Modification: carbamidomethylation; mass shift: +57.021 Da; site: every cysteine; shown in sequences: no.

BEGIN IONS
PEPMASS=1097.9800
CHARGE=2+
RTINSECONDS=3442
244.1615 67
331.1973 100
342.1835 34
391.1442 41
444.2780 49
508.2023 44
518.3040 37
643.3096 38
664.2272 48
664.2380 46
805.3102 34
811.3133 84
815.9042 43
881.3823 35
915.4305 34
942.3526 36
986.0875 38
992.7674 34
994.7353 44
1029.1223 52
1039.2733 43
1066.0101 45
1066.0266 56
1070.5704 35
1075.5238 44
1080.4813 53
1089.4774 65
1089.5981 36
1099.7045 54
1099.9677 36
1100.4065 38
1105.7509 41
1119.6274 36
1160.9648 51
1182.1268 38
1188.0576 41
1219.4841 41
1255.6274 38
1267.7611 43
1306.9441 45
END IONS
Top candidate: SSTDGTDFMTYEETWLSPK
Probability: 0.90
Mods: none
Chemical formula: C96H139N21O36S
Mass error: +1.9 ppm
Share of listed intensity explained: 27%
Backbone bonds with an ion: 7 of 18
From protein: VCBS repeat-containing protein (NEF87_004126, A0ABY6HWT4)
Location: 1751-1769
Protein's organism: Candidatus Lokiarchaeum
Stretches of unproven order: S1-D4, G5-D7, T10-W15, P18-K19
Matched peaks: y2 at 244.1615 | y3 at 331.1973 | b4 at 391.1442 | y4 at 444.2780 | b7 at 664.2380 | b8 at 811.3133 | b9 at 942.3526 | p-NH3++ at 1089.4774

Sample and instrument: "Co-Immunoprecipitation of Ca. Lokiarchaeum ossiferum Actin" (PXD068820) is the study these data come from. The sample under study is from Candidatus Lokiarchaeum ossiferum. Sample conditions: material: formaldehyde-crosslinked cell lysate; treatment: anti-Lokiactin antibody pull-down; extract: immunoprecipitation, on-bead digest. Protease for the digest: trypsin. The instrument in this experiment was timsTOF HT.